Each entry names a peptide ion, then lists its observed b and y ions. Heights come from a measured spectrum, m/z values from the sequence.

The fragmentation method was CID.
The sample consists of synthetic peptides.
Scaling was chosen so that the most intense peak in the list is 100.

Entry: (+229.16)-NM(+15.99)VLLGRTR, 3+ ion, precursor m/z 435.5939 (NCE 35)
489.289 100 y4
491.249 100 b2
565.831 100 b8^2
590.317 100 b3
602.373 100 y5
703.401 50 b4

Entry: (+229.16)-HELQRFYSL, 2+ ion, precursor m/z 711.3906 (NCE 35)
367.229 37 b1
369.211 10 b4^2
447.261 60 b5^2
496.272 57 b2
520.796 40 b6^2
602.327 100 b7^2
609.356 30 b3
645.843 60 b8^2
685.367 17 y5
737.414 27 b4
813.425 27 y6
893.515 7 b5
926.509 90 y7
1040.584 3 b6
1055.552 63 y8
1203.647 7 b7

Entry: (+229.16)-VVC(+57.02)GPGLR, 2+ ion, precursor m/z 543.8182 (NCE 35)
175.119 25 y1
288.203 3 y2
329.239 57 b1
330.168 7 y6^2
345.224 2 y3
428.307 38 b2
442.277 15 y4
499.299 25 y5
588.338 30 b3
645.359 66 b4
659.329 44 y6
742.412 3 b5
758.398 100 y7
799.433 72 b6
912.517 44 b7

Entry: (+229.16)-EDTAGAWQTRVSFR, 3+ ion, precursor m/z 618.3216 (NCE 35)
175.119 2 y1
322.187 5 y2
332.698 3 y5^2
359.213 13 b1
383.222 3 y6^2
409.219 17 y3
447.251 5 y7^2
474.240 76 b2
508.288 24 y4
540.291 8 y8^2
575.287 19 b3
604.320 29 y10^2
639.839 11 y11^2
646.325 13 b4
664.389 5 y5
673.339 22 b10^2
690.363 100 y12^2
703.346 36 b5
722.873 16 b11^2
747.876 25 y13^2
766.389 43 b12^2
774.383 86 b6
839.923 73 b13^2
893.495 5 y7
960.462 17 b7
1079.574 6 y8
1088.521 3 b8

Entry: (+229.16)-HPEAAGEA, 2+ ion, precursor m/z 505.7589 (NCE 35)
276.119 1 y3
332.684 8 b4^2
347.156 2 y4
367.229 10 b1
368.203 15 b5^2
396.714 11 b6^2
418.193 3 y5
461.235 100 b7^2
593.324 5 b3
644.289 7 y7
664.362 5 b4
735.399 7 b5
792.420 5 b6

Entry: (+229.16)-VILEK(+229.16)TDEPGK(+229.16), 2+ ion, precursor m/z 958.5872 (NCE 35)
329.239 5 b1
376.276 12 y1
433.297 2 y2
442.323 6 b2
530.350 55 y3
555.407 9 b3
571.881 1 b6^2
616.866 9 y7^2
629.395 10 b7^2
659.393 52 y4
681.387 4 y8^2
684.449 8 b4
693.916 4 b8^2
737.930 3 y9^2
742.442 2 b9^2
770.953 3 b10^2
774.419 7 y5
794.472 14 y10^2
875.467 11 y6
1041.707 9 b5
1142.755 4 b6
1232.725 13 y7
1257.782 100 b7
1361.768 9 y8
1386.824 51 b8
1474.852 9 y9
1540.899 3 b10
1587.936 10 y10

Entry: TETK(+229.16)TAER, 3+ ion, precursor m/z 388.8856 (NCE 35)
175.119 2 y1
231.098 29 b2
304.162 8 y2
332.145 3 b3
345.205 13 b4^2
375.199 9 y3
395.729 1 b5^2
417.256 17 y5^2
431.248 4 b6^2
467.780 100 y6^2
476.246 22 y4
532.301 3 y7^2

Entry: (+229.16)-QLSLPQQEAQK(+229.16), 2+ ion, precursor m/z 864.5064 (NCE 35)
358.229 14 b1
376.276 9 y1
471.313 15 b2
504.334 6 y2
529.296 2 y7^2
558.345 35 b3
575.371 14 y3
671.429 46 b4
704.414 7 y4
768.482 1 b5
832.473 10 y5
896.540 4 b6
960.531 1 y6
1024.599 4 b7
1057.584 100 y7
1153.641 8 b8
1170.668 12 y8
1224.679 4 b9
1257.700 22 y9
1352.737 7 b10
1370.784 15 y10

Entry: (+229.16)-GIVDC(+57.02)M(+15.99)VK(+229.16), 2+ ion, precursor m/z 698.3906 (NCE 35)
287.192 8 b1
376.276 16 y1
400.276 16 b2
475.344 7 y2
499.344 15 b3
614.371 100 b4
622.380 3 y3
774.402 7 b5
782.410 43 y4
897.437 11 y5
921.437 5 b6
996.506 13 y6
1020.506 10 b7
1109.590 2 y7

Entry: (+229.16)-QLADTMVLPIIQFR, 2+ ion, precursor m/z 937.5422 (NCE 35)
322.187 1 y2
358.229 26 b1
443.779 5 y7^2
450.246 4 y3
471.313 22 b2
542.350 17 b3
563.330 5 y4
657.377 91 b4
676.414 1 y5
758.425 16 b5
773.467 60 y6
886.551 33 y7
889.465 30 b6
985.619 23 y8
988.534 46 b7
1101.618 57 b8
1116.660 19 y9
1198.670 2 b9
1217.708 100 y10
1311.754 6 b10
1332.734 29 y11
1403.771 32 y12
1424.838 4 b11
1516.856 33 y13
1552.897 2 b12
1699.965 4 b13

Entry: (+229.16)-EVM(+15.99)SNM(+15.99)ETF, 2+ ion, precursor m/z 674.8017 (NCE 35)
267.134 36 y2
359.213 7 b1
396.177 7 y3
458.281 29 b2
543.212 29 y4
605.317 43 b3
657.255 100 y5
692.349 14 b4
744.287 29 y6
806.392 43 b5
891.322 14 y7
953.427 36 b6
1082.470 86 b7

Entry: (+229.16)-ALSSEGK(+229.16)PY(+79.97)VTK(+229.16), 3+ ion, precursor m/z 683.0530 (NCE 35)
301.207 3 b1
376.276 3 y1
414.291 3 b2
458.741 7 y5^2
477.323 3 y2
501.323 2 b3
566.342 100 b7^2
576.392 2 y3
588.355 2 b4
637.370 4 y6^2
665.880 7 y7^2
717.398 8 b5
773.918 2 y9^2
774.419 4 b6
785.918 2 b10^2
817.434 5 y10^2
819.422 2 y4
836.442 4 b11^2
873.976 3 y11^2
916.474 40 y5
1131.677 2 b7

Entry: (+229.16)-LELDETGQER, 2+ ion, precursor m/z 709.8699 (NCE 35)
304.162 2 y2
343.254 20 b1
432.220 2 y3
472.297 47 b2
489.242 6 y4
538.746 2 y9^2
585.381 19 b3
590.289 59 y5
700.408 100 b4
719.332 90 y6
829.450 52 b5
834.359 19 y7
930.498 20 b6
947.443 32 y8
987.520 10 b7
1076.485 29 y9
1115.578 15 b8
1244.621 23 b9

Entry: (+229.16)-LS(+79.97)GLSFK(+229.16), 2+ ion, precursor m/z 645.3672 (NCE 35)
343.254 20 b1
376.276 19 y1
510.253 17 b2
523.344 21 y2
567.274 9 b3
610.376 39 y3
680.358 22 b4
723.460 8 y4
767.390 2 b5
780.482 100 y5
914.459 3 b6
947.480 6 y6